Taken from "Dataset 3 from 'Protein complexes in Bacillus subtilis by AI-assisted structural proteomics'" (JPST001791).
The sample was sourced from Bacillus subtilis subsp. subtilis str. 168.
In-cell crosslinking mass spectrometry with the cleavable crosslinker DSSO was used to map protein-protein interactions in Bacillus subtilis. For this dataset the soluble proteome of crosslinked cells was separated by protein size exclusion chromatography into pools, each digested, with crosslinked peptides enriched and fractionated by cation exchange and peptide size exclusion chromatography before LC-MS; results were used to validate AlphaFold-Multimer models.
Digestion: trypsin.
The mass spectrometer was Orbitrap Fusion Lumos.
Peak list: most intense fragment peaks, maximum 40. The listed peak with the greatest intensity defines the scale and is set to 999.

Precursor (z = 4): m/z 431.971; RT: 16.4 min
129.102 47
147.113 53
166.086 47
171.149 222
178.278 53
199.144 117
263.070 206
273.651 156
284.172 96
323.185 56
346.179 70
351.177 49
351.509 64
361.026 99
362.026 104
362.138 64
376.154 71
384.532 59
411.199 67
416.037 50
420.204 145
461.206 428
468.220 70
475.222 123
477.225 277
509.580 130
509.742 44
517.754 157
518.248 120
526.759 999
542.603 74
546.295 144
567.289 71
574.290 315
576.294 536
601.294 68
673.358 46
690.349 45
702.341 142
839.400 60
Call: VVM(ox)DLVVNHTSTEHK
Match confidence: 99%
Modifications: oxidation on M3
Molecular formula: C73H121N21O25S
Calculated mass: 1723.8563 Da
Intensity explained: 89%
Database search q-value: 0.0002
Order not shown by the fragments: S11-E13
Identified fragments:
129.102 47 y(1)-H2O
147.113 53 y(1)
166.086 47 ?
171.149 222 a(2)
178.278 53 ?
199.144 117 b(2)
263.070 206 internal-M(ox)D
273.651 156 ?
284.172 96 y(2)
323.185 56 ?
346.179 70 b(3)
351.177 49 internal-VNH
351.509 64 y(9)^3
361.026 99 ?
362.026 104 ?
362.138 64 internal-VM(ox)D
376.154 71 internal-M(ox)DL
384.532 59 y(10)^3
411.199 67 y(7)-H2O^2
416.037 50 ?
420.204 145 y(7)^2
461.206 428 b(4)
468.220 70 y(8)-H2O^2
475.222 123 internal-VM(ox)DL
477.225 277 y(8)^2
509.580 130 y(13)^3
509.742 44 ?
517.754 157 y(9)-H2O^2
518.248 120 y(9)-NH3^2
526.759 999 y(9)^2
542.603 74 y(14)^3
546.295 144 a(5)
567.289 71 y(10)-H2O^2
574.290 315 b(5)
576.294 536 y(10)^2
601.294 68 y(5)
673.358 46 b(6)
690.349 45 y(12)^2
702.341 142 y(6)
839.400 60 y(7)